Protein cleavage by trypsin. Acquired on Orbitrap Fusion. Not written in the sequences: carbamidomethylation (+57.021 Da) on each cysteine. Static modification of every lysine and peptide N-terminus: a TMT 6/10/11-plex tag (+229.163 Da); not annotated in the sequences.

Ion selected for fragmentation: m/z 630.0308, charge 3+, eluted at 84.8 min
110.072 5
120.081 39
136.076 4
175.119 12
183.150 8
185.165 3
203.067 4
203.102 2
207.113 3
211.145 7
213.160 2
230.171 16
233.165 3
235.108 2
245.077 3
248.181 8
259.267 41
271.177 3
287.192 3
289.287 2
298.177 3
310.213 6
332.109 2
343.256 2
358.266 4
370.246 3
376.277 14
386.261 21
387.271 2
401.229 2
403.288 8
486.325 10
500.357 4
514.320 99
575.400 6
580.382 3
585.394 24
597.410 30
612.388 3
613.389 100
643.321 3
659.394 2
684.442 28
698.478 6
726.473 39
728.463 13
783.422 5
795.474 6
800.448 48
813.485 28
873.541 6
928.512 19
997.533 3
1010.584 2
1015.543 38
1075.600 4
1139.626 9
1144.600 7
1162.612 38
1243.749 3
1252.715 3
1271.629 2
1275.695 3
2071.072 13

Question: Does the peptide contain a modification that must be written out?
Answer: No modification to report.

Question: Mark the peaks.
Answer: 175.12 = y1 +R; 387.27 = y3 +VI; 500.36 = y4 +I; 597.41 = y5 +P; 684.44 = y6 +S; 813.49 = y7 +E; 928.51 = y8 +D; 1015.54 = y9 +S; 1162.61 = y10 +F; 1275.70 = y11 +I; 287.19 = b1 +G; 386.26 = b2 +V; 514.32 = b3 +Q; 613.39 = b4 +V; 726.47 = b5 +I; 873.54 = b6 +F; 1075.60 = b8 +SD; 271.18 = y2-NH3; 370.25 = y3-NH3; 580.38 = y5-NH3; 795.47 = y7-H2O; 997.53 = y9-H2O; 1144.60 = y10-H2O; 358.27 = a2; 486.33 = a3; 585.39 = a4; 698.48 = a5; 183.15 = int PI-CO; 185.17 = int VI-CO; 203.07 = int SD; 207.11 = int FS-CO; 211.15 = int PI; 213.16 = int VI; 235.11 = int FS; 245.08 = int DE; 298.18 = int SPI; 310.21 = int PIV; 332.11 = int SDE; 120.08 = immonium F; 230.17 = tag ion

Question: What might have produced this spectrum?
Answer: GVQVIFSDESPIVIR (0.99)

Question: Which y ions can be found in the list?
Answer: y1, y3, y4, y5, y6, y7, y8, y9, y10 and y11.

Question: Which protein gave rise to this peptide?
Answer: tRNA threonylcarbamoyladenosine dehydratase (tcdA, O32037), residues 185 to 199.

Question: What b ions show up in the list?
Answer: b1, b2, b3, b4, b5, b6 and b8.